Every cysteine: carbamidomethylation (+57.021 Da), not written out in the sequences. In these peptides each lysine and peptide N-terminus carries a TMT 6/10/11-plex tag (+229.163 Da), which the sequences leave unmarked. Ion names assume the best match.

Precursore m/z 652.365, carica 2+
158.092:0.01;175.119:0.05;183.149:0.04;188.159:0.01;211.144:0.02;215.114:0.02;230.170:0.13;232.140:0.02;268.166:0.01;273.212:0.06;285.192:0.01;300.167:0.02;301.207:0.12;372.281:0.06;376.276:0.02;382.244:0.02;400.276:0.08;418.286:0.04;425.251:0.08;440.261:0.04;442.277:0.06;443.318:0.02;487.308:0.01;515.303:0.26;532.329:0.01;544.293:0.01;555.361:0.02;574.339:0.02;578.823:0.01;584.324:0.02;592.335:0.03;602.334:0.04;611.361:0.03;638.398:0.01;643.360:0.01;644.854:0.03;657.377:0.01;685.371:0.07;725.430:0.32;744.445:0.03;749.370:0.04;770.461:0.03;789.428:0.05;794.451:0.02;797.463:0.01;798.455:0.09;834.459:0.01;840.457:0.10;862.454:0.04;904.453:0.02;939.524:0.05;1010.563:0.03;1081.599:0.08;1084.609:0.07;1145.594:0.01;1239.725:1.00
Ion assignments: y1 175.119, y2 232.140, y4 442.277, y5 555.361, y7 789.428, y8 904.453, b1 301.207, b2 400.276, b3 515.303, b4 602.334, b5 749.370, b6 862.454, y1-NH3 158.092, y2-NH3 215.114, y4-NH3 425.251, y6-CH4SO 638.398, y6-NH3 685.371, y7-CH4SO 725.430, y8-CH4SO 840.457, y9-CH4SO 939.524, b4-H2O 584.324, b6-CH4SO 798.455, a1 273.212, a2 372.281, a3 487.308, a4 574.339, a6 834.459, p-H2O++ 643.360, PIG internal 268.166, intact tag 230.170
What it could be:
  AVDSM(+15.99)IPIGR [0.99]
Calculated monoisotopic mass: 1302.7169 Da; Cleavages seen: 8 of 9; Precursor neutral mass: 1302.715 Da

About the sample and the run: Peptides were generated by digestion with trypsin. The data come from Orbitrap Fusion Lumos.